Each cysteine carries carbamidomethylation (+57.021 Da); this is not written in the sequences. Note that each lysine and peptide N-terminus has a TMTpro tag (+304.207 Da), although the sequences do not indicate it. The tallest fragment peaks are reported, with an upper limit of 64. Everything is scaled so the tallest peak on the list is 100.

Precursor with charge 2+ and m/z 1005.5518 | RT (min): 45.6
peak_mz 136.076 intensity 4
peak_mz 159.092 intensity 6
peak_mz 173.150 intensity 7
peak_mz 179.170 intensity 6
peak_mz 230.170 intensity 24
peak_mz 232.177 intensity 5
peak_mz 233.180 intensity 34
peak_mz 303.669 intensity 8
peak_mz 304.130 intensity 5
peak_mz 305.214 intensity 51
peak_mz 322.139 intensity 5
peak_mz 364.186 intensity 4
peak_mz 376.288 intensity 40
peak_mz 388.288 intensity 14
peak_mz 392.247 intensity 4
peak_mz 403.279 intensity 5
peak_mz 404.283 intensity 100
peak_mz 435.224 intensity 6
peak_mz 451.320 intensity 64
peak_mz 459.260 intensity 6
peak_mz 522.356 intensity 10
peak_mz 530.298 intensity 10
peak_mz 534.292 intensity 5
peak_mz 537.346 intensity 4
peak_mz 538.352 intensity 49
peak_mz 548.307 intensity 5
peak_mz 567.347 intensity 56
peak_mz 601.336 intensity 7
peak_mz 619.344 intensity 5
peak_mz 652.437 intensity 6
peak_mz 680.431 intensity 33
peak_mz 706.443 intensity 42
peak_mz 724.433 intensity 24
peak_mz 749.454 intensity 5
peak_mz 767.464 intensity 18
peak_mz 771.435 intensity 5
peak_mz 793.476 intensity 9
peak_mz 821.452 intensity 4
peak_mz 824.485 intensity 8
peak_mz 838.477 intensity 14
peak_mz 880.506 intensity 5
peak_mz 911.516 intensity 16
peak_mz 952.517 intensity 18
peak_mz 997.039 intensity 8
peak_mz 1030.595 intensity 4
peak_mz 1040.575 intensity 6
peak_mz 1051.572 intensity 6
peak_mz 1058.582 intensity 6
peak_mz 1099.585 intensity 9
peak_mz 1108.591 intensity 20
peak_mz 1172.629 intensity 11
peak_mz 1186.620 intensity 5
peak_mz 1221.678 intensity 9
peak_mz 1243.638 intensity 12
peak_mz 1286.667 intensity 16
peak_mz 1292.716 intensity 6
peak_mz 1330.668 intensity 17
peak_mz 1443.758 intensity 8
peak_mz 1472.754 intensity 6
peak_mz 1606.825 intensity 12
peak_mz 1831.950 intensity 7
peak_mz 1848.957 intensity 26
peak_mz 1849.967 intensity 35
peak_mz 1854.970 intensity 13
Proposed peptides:
* VYLSGSFNNWSK	0.99
Modifications: only the fixed ones; Calculated monoisotopic mass: 2009.0868 Da; Measured neutral mass: 2009.089 Da; Specificity: one end was not made by the enzyme; Residues whose order the peaks leave open: none
Marked peaks: 451.32 y1 | 538.35 y2 | 724.43 y3 | 838.48 y4 | 952.52 y5 | 1099.59 y6 | 1186.62 y7 | 1243.64 y8 | 1330.67 y9 | 1443.76 y10 | 1606.83 y11 | 404.28 b1 | 567.35 b2 | 680.43 b3 | 767.46 b4 | 824.49 b5 | 911.52 b6 | 1058.58 b7 | 1172.63 b8 | 1286.67 b9 | 1472.75 b10 | 821.45 y4-NH3 | 749.45 b4-H2O | 1040.58 b7-H2O | 376.29 a1 | 652.44 a3 | 1030.60 a7 | 997.04 precursor-NH3++ | 364.19 internal YLS | 136.08 imm(Y) | 159.09 imm(W) | 305.21 intact tag

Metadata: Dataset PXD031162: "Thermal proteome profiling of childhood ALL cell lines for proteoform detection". Sample organism: Homo sapiens. Recorded for this sample: material: cells; health: childhood B cell precursor acute lymphoblastic leukemia; extract: soluble protein after heat treatment; fraction: 56. Digestion protease: trypsin. Setup: Q Exactive HF, HCD.